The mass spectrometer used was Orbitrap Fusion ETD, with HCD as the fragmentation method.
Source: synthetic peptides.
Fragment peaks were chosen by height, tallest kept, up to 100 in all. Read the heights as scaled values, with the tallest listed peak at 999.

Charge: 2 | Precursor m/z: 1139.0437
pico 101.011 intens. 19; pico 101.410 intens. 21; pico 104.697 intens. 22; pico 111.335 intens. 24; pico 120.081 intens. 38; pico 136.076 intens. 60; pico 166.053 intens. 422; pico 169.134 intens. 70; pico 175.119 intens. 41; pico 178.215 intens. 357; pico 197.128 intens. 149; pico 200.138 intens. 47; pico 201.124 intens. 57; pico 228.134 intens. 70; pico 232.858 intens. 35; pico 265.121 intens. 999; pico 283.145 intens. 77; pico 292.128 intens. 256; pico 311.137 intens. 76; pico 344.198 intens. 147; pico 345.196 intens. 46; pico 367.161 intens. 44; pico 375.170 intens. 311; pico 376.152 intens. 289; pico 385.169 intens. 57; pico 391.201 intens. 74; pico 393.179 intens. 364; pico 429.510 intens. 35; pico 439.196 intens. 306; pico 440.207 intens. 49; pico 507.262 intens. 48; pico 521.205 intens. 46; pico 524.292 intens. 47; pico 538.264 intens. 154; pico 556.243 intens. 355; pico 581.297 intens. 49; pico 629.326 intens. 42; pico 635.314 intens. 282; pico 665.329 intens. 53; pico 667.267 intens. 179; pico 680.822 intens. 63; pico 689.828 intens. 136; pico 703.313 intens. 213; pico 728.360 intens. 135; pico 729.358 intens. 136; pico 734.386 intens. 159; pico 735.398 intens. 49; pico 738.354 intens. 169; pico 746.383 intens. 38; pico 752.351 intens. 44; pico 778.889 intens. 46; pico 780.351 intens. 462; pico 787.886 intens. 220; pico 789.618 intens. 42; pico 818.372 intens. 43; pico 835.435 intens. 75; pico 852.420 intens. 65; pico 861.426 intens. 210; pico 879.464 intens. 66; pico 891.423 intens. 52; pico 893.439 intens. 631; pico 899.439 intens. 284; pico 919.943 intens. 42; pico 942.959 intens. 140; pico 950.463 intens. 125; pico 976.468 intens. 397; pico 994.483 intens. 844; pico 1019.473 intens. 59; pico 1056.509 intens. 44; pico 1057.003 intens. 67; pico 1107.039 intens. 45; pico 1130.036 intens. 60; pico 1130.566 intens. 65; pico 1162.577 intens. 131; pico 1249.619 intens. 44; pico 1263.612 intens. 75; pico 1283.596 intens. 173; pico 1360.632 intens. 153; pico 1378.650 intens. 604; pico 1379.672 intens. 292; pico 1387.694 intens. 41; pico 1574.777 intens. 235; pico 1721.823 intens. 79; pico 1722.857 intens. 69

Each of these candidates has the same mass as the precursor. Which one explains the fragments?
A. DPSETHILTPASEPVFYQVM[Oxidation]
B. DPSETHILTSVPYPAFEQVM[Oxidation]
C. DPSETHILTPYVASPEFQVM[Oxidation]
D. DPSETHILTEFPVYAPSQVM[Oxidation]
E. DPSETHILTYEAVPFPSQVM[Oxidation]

Option: A; peptide: DPSETHILTPASEPVFYQVM[Oxidation].

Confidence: 0.98
Peak identities: 166.053 y1, 265.121 y2, 393.179 y3, 556.243 y4, 703.313 y5, 899.439 y7, 1283.596 y11, 667.267 b6, 780.351 b7, 893.439 b8, 994.483 b9, 1162.577 b11, 1249.619 b12, 1378.650 b13, 689.828 b13^2+, 738.354 b14^2+, 1574.777 b15, 787.886 b15^2+, 1721.823 b16, 861.426 b16^2+, 942.959 b17^2+, 1056.509 b19^2+, 201.124 y2-CH4SO, 375.170 y3-H2O, 376.152 y3-NH3, 835.435 y7-CH4SO, 976.468 b9-H2O, 1360.632 b13-H2O, 680.822 b13-H2O^2+, 729.358 b14-H2O^2+, 778.889 b15-H2O^2+, 852.420 b16-H2O^2+, 752.351 a7, 1107.039 parent-CH4SO^2+, 1130.036 parent-H2O^2+, 169.134 internal PV-CO, 197.128 internal PV, 200.138 internal QV-CO, 228.134 internal QV, 283.145 internal FY-CO, 292.128 internal YQ, 311.137 internal FY, 344.198 internal PVF, 385.169 internal PASE, 391.201 internal YQV, 439.196 internal FYQ, 507.262 internal PVFY, 538.264 internal VFYQ, 581.297 internal PASEPV, 635.314 internal PVFYQ, 665.329 internal PSETHI, 734.386 internal PVFYQV, 120.081 imm F, 136.076 imm Y, 345.196 internal PVF isotope, 440.207 internal FYQ isotope, 735.398 internal PVFYQV isotope, 1057.003 b19^2+ isotope, 1379.672 b13 isotope